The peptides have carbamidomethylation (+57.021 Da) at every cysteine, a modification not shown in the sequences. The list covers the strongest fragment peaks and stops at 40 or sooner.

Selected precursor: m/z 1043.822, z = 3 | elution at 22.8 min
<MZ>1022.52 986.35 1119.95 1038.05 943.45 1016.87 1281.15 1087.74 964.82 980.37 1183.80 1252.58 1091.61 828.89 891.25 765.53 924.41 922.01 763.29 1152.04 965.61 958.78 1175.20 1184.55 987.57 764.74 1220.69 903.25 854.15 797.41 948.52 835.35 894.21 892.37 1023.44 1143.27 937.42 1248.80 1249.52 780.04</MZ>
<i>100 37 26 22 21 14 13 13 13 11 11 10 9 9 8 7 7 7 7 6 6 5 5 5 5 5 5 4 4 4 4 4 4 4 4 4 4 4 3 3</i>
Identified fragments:
mz,ion
1281.15,y24^2+
924.41,b7
1119.95,b19^2+
1183.80,b20^2+
1022.52,y10-NH3
1038.05,p-H2O^3+
1023.44,y10-NH3 13C
Candidate sequences: {"CTM(ox)CRAQRPSGTIITEDPFKSGSSDVGR": 0.60, "none of these": 0.40}

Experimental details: The sample under study is from Homo sapiens. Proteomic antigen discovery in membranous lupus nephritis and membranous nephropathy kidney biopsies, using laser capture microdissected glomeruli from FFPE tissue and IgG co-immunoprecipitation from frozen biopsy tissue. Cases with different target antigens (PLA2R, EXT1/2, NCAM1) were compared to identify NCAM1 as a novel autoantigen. Digestion of the proteins employed trypsin. MS used: Orbitrap Fusion Lumos. Expect fragment mass errors of up to 0.5 m/z.